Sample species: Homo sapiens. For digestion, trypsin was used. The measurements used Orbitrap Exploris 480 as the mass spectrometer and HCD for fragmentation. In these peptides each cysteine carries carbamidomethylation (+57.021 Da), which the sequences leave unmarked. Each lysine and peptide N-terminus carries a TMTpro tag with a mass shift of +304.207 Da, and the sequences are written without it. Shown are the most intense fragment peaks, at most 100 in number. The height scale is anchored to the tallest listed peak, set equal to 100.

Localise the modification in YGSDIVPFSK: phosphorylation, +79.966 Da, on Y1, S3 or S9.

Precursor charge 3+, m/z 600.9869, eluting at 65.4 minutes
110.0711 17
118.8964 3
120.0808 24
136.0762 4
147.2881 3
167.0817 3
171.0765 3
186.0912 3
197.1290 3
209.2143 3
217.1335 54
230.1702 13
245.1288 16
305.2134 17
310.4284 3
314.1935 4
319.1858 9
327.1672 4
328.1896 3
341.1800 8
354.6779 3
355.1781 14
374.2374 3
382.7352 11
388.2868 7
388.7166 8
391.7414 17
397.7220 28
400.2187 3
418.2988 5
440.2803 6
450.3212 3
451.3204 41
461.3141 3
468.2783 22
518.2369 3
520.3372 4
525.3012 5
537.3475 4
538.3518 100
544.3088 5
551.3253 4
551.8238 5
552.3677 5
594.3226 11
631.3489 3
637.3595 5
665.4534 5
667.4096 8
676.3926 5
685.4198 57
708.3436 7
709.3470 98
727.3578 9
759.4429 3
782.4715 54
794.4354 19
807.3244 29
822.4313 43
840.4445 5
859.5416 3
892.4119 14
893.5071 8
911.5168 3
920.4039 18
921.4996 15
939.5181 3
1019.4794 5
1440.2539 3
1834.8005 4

Ion evidence (b1 at 468.2783 and b2 at 525.3012) fits S3, not Y1. The signal assigned to y2 at 538.3518, y3 at 685.4198 and y4 at 782.4715 is compatible with S3 and not with S9. Site = S3; peptide = YGS[+79.9663]DIVPFSK.

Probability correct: 99%
Peak assignments:
y1 +K	451.3204
y2 +S	538.3518
y3 +F	685.4198
y4 +P	782.4715
y4^2	391.7414
b1 +Y	468.2783
b2 +G	525.3012
b4 +S[+79.9663]D	807.3244
b5 +I	920.4039
b6 +V	1019.4794
y2-H2O	520.3372
y3-H2O	667.4096
y4-H2O^2	382.7352
b3-H3PO4	594.3226
b4-H3PO4	709.3470
b5-H3PO4	822.4313
b6-H3PO4	921.4996
a1	440.2803
a5	892.4119
int VP	197.1290
int PF-CO	217.1335
int PF	245.1288
int DIV	328.1896
imm(F)	120.0808
imm(Y)	136.0762
cleaved tag	305.2134